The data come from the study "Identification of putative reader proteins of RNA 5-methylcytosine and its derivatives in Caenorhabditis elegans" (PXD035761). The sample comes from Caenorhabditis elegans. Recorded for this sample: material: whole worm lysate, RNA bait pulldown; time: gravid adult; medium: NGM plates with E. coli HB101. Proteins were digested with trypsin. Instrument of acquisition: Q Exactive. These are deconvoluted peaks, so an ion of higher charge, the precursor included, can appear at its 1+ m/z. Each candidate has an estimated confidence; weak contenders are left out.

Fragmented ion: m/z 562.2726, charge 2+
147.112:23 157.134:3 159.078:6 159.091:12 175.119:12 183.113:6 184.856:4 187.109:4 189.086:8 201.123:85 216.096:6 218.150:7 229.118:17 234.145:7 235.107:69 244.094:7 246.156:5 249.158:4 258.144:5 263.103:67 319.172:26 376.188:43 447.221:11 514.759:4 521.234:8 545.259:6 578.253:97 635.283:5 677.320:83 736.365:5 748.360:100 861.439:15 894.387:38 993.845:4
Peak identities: 175.12 (y(1) +R), 319.17 (y(3) +SG), 521.23 (y(5) +SD), 578.25 (y(6) +G), 677.32 (y(7) +V), 748.36 (y(8) +A), 861.44 (y(9) +I), 263.10 (b(2) +DF), 376.19 (b(3) +I), 447.22 (b(4) +A), 235.11 (a(2))
Match: DFIAVGSDSGR
Probability correct: 0.99
Other possibilities: none
Modified residues: none; Formula: C47H74N14O18; Calculated monoisotopic mass: 1122.5306 Da; Share of listed intensity explained: 66%; Bonds covered: 7 of 10; Protein: Splicing factor 3B subunit 3 (teg-4, O44985); Protein's organism: Caenorhabditis elegans; Observed mass: 1122.531 Da; Stretches of unproven order: D1-F2, S7-D8, S9-G10